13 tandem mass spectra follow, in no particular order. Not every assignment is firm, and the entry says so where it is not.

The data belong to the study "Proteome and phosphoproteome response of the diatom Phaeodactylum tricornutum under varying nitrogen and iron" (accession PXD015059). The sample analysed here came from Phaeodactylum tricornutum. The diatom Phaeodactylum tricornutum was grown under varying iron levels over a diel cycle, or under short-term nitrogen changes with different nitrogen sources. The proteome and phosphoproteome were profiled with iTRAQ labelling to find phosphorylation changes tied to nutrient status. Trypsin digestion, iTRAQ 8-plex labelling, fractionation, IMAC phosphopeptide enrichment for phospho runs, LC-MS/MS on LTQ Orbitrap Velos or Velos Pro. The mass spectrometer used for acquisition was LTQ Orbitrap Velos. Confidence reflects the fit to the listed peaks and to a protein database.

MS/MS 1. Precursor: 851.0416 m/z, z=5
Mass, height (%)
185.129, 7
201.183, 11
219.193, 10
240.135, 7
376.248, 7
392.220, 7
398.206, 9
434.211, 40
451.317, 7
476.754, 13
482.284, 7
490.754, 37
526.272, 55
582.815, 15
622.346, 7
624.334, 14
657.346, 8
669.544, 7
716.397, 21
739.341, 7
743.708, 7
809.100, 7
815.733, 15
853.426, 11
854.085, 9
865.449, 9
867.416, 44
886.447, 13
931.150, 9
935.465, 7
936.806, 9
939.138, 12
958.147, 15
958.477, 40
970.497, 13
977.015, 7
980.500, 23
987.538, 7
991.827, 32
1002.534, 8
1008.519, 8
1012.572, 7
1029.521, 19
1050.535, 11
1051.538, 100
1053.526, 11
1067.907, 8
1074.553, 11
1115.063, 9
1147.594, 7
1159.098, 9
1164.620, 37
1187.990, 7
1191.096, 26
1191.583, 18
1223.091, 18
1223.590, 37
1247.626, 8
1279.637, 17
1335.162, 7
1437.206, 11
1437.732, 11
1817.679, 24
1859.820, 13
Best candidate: [+304.2054]-ATM[+15.9949]QDLAILTGGTVISEEM[+15.9949]GM[+15.9949]K[+304.2054]LEETQPHHLGR selected as M+1
ID confidence: 99%
What each peak is: 482.28 y4 | 716.40 y6 | 1074.55 y9 | 977.02 y14^2 | 1050.54 y15^2 | 1115.06 y16^2 | 743.71 y16^3 | 1223.09 y18^2 | 815.73 y18^3 | 1279.64 y19^2 | 853.43 y19^3 | 886.45 y20^3 | 939.14 y22^3 | 958.15 y23^3 | 991.83 y24^3 | 1029.52 y25^3 | 376.25 b1 | 624.33 b3 | 867.42 b5 | 980.50 b6 | 1051.54 b7 | 1164.62 b8 | 1191.10 y18-CH4SO^2 | 1247.63 y19-CH4SO^2 | 987.54 b7-CH4SO | 1147.59 b8-NH3 | 185.13 internal-LA | 958.48 y23^3 iso1 | 1191.58 y18-CH4SO^2 iso1 | 1223.59 y18^2 iso1

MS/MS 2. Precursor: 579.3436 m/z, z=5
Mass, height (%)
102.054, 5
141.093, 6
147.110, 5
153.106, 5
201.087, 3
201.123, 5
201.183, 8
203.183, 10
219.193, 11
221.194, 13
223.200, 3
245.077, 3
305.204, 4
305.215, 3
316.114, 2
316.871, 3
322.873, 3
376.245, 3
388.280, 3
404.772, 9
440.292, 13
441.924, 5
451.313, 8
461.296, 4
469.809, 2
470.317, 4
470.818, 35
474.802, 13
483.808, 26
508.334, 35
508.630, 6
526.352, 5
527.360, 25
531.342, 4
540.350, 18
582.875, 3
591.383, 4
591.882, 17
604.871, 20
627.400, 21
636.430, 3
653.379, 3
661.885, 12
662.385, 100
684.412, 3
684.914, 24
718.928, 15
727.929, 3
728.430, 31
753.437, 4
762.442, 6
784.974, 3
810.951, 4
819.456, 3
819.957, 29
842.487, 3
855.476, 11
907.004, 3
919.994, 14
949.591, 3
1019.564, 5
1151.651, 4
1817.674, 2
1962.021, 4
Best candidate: [+304.2054]-AK[+304.2054]ASIEDLSDAELK[+304.2054]GK[+304.2054] selected as M+1
ID confidence: 99%
What each peak is: 451.31 y1 | 508.33 y2 | 470.82 y3^2 | 527.36 y4^2 | 591.88 y5^2 | 627.40 y6^2 | 684.91 y7^2 | 728.43 y8^2 | 784.97 y9^2 | 842.49 y10^2 | 907.00 y11^2 | 376.25 b1 | 404.77 b2^2 | 440.29 b3^2 | 483.81 b4^2 | 540.35 b5^2 | 604.87 b6^2 | 662.39 b7^2 | 718.93 b8^2 | 762.44 b9^2 | 819.96 b10^2 | 855.48 b11^2 | 919.99 b12^2 | 582.88 y5-H2O^2 | 949.59 b4-NH3 | 474.80 b4-H2O^2 | 531.34 b5-H2O^2 | 653.38 b7-H2O^2 | 753.44 b9-H2O^2 | 810.95 b10-H2O^2 | 201.09 internal-AE | 201.12 internal-SI | 245.08 internal-ED | 316.11 internal-DAE | 102.05 E immonium | 305.22 tag ion

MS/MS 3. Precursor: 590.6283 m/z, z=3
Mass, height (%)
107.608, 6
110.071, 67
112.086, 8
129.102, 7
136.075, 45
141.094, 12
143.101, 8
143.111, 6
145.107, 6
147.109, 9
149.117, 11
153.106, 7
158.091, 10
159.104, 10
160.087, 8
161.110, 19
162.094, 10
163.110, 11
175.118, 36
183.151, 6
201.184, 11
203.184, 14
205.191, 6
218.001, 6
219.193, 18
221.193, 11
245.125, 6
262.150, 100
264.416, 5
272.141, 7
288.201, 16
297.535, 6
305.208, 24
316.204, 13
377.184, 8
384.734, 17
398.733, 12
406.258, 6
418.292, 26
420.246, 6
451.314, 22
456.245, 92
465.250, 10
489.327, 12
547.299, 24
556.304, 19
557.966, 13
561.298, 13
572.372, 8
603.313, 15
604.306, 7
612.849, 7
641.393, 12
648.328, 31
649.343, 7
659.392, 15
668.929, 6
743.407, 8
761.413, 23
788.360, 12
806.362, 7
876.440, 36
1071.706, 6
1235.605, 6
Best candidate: no confident match

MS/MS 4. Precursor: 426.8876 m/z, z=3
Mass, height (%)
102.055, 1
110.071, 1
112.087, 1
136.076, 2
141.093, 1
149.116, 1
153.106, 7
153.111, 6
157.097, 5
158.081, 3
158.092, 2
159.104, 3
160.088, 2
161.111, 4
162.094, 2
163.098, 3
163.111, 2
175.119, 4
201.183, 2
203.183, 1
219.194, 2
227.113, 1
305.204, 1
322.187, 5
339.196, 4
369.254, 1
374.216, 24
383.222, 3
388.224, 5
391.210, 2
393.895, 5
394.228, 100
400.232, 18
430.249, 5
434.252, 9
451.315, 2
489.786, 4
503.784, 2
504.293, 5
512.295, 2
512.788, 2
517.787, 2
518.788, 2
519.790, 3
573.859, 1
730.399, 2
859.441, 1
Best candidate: [+304.2054]-ESRLS[+79.9663]FR
ID confidence: 99%
What each peak is: 175.12 y1 | 322.19 y2 | 434.25 b1 | 339.20 b3^2 | 158.09 y1-NH3 | 391.21 y3-H3PO4 | 504.29 y4-H3PO4 | 374.22 y6-H3PO4^2 | 430.25 b5-H3PO4^2 | 503.78 b6-H3PO4^2 | 394.23 prec-H3PO4^3 | 102.06 E immonium | 112.09 R-NH3 immonium

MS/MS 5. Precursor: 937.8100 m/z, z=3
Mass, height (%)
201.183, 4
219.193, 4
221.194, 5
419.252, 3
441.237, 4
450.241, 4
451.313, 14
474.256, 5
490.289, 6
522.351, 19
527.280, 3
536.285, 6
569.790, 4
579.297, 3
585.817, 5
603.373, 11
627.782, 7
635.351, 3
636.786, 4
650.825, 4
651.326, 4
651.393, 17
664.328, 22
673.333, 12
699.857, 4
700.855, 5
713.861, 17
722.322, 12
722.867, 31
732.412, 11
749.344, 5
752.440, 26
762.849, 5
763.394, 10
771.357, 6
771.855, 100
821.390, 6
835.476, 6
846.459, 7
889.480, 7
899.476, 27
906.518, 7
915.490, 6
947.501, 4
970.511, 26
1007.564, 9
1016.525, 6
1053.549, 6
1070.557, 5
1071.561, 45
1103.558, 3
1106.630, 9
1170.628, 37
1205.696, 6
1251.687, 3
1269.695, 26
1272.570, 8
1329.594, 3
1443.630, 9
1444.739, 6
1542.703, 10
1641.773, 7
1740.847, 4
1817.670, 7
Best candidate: [+304.2054]-NALENTS[+79.9663]SAGNVVVTAM[+15.9949]TEAK[+304.2054]
ID confidence: 75%
Other contenders: [+304.2054]-NALENTSS[+79.9663]AGNVVVTAM[+15.9949]TEAK[+304.2054], 25%
Localization is not certain.
What each peak is under the best match: 451.31 y1 | 522.35 y2 | 651.39 y3 | 752.44 y4 | 899.48 y5 | 450.24 y5^2 | 970.51 y6 | 1071.56 y7 | 536.29 y7^2 | 1170.63 y8 | 585.82 y8^2 | 1269.70 y9 | 635.35 y9^2 | 419.25 b1 | 490.29 b2 | 603.37 b3 | 732.41 b4 | 846.46 b5 | 947.50 b6 | 1272.57 b9 | 1329.59 b10 | 1443.63 b11 | 1542.70 b12 | 1641.77 b13 | 1740.85 b14 | 835.48 y5-CH4SO | 441.24 y5-H2O^2 | 906.52 y6-CH4SO | 1007.56 y7-CH4SO | 1053.55 y7-H2O | 527.28 y7-H2O^2 | 1106.63 y8-CH4SO | 1205.70 y9-CH4SO | 1251.69 y9-H2O | 1016.53 b7-H3PO4 | 1103.56 b8-H3PO4 | 1444.74 b12-H3PO4

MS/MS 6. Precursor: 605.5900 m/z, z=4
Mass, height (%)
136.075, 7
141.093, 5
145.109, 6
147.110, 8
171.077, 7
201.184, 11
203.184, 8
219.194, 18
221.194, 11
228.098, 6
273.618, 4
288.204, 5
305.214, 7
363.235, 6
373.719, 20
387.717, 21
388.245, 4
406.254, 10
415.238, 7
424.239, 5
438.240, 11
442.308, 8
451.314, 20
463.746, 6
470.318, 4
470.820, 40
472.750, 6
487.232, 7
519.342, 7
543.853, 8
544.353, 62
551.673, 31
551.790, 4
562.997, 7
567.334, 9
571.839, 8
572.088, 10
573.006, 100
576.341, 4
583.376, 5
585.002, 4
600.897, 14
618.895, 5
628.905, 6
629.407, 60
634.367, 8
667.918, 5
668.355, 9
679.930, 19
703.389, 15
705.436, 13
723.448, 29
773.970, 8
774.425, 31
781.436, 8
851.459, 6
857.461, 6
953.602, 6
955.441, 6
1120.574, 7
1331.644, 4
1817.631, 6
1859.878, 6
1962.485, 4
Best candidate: [+304.2054]-TLDS[+79.9663]ATSTGIFGK[+304.2054]K[+304.2054] selected as M+1
ID confidence: 99%
What each peak is: 451.31 y1 | 442.31 y2^2 | 470.82 y3^2 | 544.35 y4^2 | 363.24 y4^3 | 600.90 y5^2 | 629.41 y6^2 | 679.93 y7^2 | 723.45 y8^2 | 773.97 y9^2 | 406.25 b1 | 519.34 b2 | 634.37 b3 | 1331.64 b10 | 703.39 b4-H3PO4 | 774.43 b5-H3PO4 | 955.44 b6-H2O | 1120.57 b9-H3PO4 | 305.21 tag ion

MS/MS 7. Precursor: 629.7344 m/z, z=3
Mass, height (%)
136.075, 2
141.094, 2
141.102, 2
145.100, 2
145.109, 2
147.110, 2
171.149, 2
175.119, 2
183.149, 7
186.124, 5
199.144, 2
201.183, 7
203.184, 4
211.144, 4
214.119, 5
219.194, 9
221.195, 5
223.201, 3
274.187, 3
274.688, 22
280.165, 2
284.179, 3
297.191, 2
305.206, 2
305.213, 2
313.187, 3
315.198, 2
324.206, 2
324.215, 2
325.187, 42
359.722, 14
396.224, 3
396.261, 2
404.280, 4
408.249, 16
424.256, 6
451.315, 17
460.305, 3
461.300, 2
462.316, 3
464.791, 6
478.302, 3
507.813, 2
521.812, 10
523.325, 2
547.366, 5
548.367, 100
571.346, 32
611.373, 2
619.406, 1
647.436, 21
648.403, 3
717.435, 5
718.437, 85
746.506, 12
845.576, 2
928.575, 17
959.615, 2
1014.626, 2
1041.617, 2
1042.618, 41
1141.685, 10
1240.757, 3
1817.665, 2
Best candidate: [+304.2054]-VGSVAPINVVVPK[+304.2054]
ID confidence: 99%
What each peak is: 451.32 y1 | 548.37 y2 | 274.69 y2^2 | 647.44 y3 | 746.51 y4 | 845.58 y5 | 959.62 y6 | 404.28 b1 | 461.30 b2 | 718.44 b5 | 928.58 b7 | 1042.62 b8 | 1141.69 b9 | 1240.76 b10 | 1014.63 a8 | 171.15 internal-VV-CO | 183.15 internal-PI-CO | 186.12 internal-NV-CO | 199.14 internal-VV | 211.14 internal-PI | 214.12 internal-NV | 313.19 internal-NVV | 325.19 internal-PIN | 396.22 internal-APIN | 424.26 internal-PINV | 523.33 internal-PINVV | 305.21 tag ion

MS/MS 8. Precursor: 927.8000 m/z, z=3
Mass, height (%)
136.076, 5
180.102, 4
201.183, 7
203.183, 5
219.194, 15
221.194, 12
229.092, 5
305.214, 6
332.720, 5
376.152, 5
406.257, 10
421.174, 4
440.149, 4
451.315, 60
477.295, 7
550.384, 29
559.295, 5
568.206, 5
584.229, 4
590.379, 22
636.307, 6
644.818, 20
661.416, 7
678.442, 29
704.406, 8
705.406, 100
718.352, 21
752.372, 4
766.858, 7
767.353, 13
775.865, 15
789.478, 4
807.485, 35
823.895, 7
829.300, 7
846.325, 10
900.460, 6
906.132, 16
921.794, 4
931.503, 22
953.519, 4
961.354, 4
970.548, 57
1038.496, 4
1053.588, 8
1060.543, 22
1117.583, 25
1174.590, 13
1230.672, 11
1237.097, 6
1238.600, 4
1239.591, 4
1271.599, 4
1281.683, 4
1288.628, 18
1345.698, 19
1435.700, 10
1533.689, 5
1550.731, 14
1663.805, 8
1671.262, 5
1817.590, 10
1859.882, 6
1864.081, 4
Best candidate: [+304.2054]-TALDPEENNFDLM[+15.9949]YEQVK[+304.2054] selected as M+1
ID confidence: 99%
What each peak is: 451.32 y1 | 550.38 y2 | 678.44 y3 | 807.49 y4 | 970.55 y5 | 1117.58 y6 | 559.30 y6^2 | 1230.67 y7 | 1345.70 y8 | 1038.50 y14^2 | 406.26 b1 | 477.30 b2 | 590.38 b3 | 705.41 b4 | 931.50 b6 | 1060.54 b7 | 1174.59 b8 | 1288.63 b9 | 1435.70 b10 | 1550.73 b11 | 1663.81 b12 | 661.42 y3-NH3 | 789.48 y4-H2O | 953.52 y5-NH3 | 1053.59 y6-CH4SO | 1281.68 y8-CH4SO | 1271.60 b9-NH3 | 1533.69 b11-NH3 | 906.13 prec-CH4SO^3 | 921.79 prec-NH3^3 | 229.09 internal-NN | 376.15 internal-DLM[+15.9949] | 421.17 internal-YEQ | 440.15 internal-M[+15.9949]YE | 568.21 internal-M[+15.9949]YEQ | 584.23 internal-PEENN | 136.08 Y immonium | 305.21 tag ion

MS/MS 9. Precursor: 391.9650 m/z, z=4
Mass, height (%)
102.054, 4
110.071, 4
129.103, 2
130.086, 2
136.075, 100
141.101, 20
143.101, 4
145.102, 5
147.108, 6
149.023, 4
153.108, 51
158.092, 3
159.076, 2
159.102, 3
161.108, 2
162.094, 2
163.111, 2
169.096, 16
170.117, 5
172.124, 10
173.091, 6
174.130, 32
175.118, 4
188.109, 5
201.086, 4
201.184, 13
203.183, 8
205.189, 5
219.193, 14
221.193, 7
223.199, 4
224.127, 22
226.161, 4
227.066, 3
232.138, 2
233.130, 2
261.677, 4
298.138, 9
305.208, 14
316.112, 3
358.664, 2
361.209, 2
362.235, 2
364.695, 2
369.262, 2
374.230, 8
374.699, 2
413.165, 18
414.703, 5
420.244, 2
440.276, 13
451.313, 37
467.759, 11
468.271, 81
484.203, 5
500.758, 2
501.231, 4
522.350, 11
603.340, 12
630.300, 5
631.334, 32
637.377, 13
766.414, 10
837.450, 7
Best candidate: [+304.2054]-YYPAEDAK[+304.2054]
ID confidence: 99%
What each peak is: 451.31 y1 | 226.16 y1^2 | 522.35 y2 | 261.68 y2^2 | 637.38 y3 | 766.41 y4 | 837.45 y5 | 467.76 y6^2 | 468.27 b1 | 631.33 b2 | 440.28 a1 | 603.34 a2 | 141.10 internal-PA-CO | 169.10 internal-PA | 173.09 internal-AE-CO | 201.09 internal-AE | 298.14 internal-PAE | 316.11 internal-AED | 413.17 internal-PAED | 484.20 internal-PAEDA | 102.05 E immonium | 136.08 Y immonium | 305.21 tag ion

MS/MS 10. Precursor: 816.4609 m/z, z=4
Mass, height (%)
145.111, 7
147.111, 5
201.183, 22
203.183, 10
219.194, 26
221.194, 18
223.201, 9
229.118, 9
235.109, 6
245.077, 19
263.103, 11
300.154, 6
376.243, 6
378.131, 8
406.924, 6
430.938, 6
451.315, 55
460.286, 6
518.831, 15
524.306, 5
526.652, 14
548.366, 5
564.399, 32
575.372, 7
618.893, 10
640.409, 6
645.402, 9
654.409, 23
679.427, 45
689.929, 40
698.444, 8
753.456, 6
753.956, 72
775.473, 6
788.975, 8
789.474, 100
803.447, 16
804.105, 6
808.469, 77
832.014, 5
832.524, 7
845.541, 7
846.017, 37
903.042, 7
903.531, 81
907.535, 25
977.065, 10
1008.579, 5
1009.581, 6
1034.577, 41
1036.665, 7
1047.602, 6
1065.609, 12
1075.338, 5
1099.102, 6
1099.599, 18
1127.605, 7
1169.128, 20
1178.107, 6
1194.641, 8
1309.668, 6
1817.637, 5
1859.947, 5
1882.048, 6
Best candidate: [+304.2054]-ALK[+304.2054]DLSAAQAIDFDEGTVEDLK[+304.2054] selected as M+1
ID confidence: 99%
What each peak is: 451.32 y1 | 564.40 y2 | 679.43 y3 | 808.47 y4 | 907.54 y5 | 1008.58 y6 | 1065.61 y7 | 1194.64 y8 | 1309.67 y9 | 376.24 b1 | 1036.67 b4 | 518.83 b4^2 | 575.37 b5^2 | 618.89 b6^2 | 654.41 b7^2 | 689.93 b8^2 | 753.96 b9^2 | 789.47 b10^2 | 846.02 b11^2 | 903.53 b12^2 | 977.07 b13^2 | 1034.58 b14^2 | 1099.10 b15^2 | 1127.61 b16^2 | 1047.60 y7-H2O | 524.31 y7-H2O^2 | 645.40 b7-H2O^2 | 1169.13 b17-H2O^2 | 229.12 internal-DL | 235.11 internal-DF-CO | 245.08 internal-DE | 263.10 internal-DF | 300.15 internal-AID | 378.13 internal-DFD | 1009.58 y6 iso1 | 1099.60 b15^2 iso1

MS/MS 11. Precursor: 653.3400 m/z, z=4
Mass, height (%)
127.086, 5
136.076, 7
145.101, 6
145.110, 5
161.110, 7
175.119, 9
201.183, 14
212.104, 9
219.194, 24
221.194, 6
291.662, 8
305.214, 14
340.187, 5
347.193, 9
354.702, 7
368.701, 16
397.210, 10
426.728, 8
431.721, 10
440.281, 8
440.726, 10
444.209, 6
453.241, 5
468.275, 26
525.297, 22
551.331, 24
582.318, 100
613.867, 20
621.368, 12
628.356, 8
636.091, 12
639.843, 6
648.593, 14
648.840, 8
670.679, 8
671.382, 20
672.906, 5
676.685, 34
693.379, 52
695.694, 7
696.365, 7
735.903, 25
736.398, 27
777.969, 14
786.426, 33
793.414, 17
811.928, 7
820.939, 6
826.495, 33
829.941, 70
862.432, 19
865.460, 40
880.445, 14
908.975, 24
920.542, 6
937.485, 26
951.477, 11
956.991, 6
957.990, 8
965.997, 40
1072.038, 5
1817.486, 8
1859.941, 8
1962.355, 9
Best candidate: [+304.2054]-YGGPGGSASTEDK[+304.2054]TPNGHLR selected as M+1
ID confidence: 99%
What each peak is: 175.12 y1 | 693.38 y6 | 347.19 y6^2 | 613.87 y8^2 | 671.38 y9^2 | 735.90 y10^2 | 786.43 y11^2 | 829.94 y12^2 | 865.46 y13^2 | 908.98 y14^2 | 937.49 y15^2 | 966.00 y16^2 | 676.69 y17^3 | 695.69 y18^3 | 468.28 b1 | 525.30 b2 | 582.32 b3 | 736.40 b5 | 793.41 b6 | 880.45 b7 | 951.48 b8 | 820.94 y12-H2O^2 | 956.99 y16-H2O^2 | 862.43 b7-H2O | 440.28 a1 | 648.59 prec-H2O^4 | 648.84 prec-NH3^4 | 212.10 internal-PN | 136.08 Y immonium | 305.21 tag ion

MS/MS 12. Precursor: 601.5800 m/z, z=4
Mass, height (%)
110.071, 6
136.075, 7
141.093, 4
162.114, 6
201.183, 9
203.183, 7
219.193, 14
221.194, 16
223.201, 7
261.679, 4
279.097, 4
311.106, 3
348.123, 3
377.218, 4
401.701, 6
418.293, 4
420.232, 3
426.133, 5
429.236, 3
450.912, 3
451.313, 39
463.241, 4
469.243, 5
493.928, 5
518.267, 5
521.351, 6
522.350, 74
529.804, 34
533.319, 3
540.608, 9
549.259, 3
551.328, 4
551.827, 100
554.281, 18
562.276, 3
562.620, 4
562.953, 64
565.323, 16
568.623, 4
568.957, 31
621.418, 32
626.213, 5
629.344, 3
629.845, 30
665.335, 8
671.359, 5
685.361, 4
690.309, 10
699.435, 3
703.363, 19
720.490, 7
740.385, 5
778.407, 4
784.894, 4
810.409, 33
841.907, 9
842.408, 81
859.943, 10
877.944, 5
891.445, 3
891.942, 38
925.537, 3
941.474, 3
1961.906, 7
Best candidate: [+304.2054]-SM[+15.9949]SK[+304.2054]AEM[+15.9949]YDVVAK[+304.2054]
ID confidence: 99%
What each peak is: 451.31 y1 | 522.35 y2 | 261.68 y2^2 | 621.42 y3 | 720.49 y4 | 671.36 y12^3 | 529.80 b4^2 | 565.32 b5^2 | 629.85 b6^2 | 703.36 b7^2 | 784.89 b8^2 | 842.41 b9^2 | 891.94 b10^2 | 941.47 b11^2 | 279.10 internal-YD | 311.11 internal-M[+15.9949]Y | 348.12 internal-AEM[+15.9949] | 426.13 internal-M[+15.9949]YD | 136.08 Y immonium

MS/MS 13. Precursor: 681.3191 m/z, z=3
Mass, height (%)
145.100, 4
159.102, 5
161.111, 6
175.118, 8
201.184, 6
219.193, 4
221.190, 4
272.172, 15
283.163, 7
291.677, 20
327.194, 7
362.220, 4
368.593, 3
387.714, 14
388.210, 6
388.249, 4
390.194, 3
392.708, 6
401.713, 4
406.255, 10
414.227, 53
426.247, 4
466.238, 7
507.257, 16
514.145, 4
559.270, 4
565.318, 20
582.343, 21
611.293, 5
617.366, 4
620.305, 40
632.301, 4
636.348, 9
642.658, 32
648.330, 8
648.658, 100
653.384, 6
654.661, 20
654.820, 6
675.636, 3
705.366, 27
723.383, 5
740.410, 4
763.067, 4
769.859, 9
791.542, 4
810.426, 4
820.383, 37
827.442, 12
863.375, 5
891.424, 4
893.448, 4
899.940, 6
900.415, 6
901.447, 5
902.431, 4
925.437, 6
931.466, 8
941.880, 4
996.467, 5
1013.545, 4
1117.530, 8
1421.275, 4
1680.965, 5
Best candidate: [+304.2054]-TTES[+79.9663]PEADSSAPGRPR
ID confidence: 98%
What each peak is: 175.12 y1 | 272.17 y2 | 582.34 y5 | 291.68 y5^2 | 653.38 y6 | 327.19 y6^2 | 740.41 y7 | 827.44 y8 | 414.23 y8^2 | 507.26 y10^2 | 620.31 y12^2 | 406.26 b1 | 636.35 b3 | 565.32 y5-NH3 | 283.16 y5-NH3^2 | 723.38 y7-NH3 | 810.43 y8-NH3 | 925.44 y9-NH3 | 996.47 y10-NH3 | 611.29 y12-H2O^2 | 654.82 y13-H3PO4^2 | 769.86 y15-H3PO4^2 | 705.37 b4-H3PO4 | 931.47 b6-H3PO4 | 1117.53 b8-H3PO4 | 648.66 prec-H3PO4^3 | 675.64 prec-NH3^3